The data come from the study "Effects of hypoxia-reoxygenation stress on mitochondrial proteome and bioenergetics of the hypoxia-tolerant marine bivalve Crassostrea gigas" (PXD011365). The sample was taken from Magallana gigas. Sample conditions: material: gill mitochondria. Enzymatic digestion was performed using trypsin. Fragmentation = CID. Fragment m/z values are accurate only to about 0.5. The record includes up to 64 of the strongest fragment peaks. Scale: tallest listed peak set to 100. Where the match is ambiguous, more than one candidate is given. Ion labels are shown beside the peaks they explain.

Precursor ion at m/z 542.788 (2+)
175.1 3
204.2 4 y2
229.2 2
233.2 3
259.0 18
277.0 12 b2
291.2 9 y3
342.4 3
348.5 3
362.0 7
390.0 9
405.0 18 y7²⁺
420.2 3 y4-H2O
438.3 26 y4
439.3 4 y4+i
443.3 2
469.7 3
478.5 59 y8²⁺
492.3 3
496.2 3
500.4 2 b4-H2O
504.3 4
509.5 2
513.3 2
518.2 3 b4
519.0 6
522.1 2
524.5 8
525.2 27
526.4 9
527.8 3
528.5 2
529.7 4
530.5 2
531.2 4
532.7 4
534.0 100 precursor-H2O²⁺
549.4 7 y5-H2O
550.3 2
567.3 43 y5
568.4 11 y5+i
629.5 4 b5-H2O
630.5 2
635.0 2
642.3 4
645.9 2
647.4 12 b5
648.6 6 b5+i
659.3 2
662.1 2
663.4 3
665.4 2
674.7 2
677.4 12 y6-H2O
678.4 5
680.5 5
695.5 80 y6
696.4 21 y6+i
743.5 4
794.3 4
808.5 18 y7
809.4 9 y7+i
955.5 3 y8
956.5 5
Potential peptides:
1) (+42.01)-SFIKEFSGK, 0.99
PTMs: acetylation on the N-terminus
Calculated mass: 1083.5601 Da
Matched intensity: 72%
Cleavages seen: 7 of 8
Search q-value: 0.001
Residues whose order the peaks leave open: G8-K9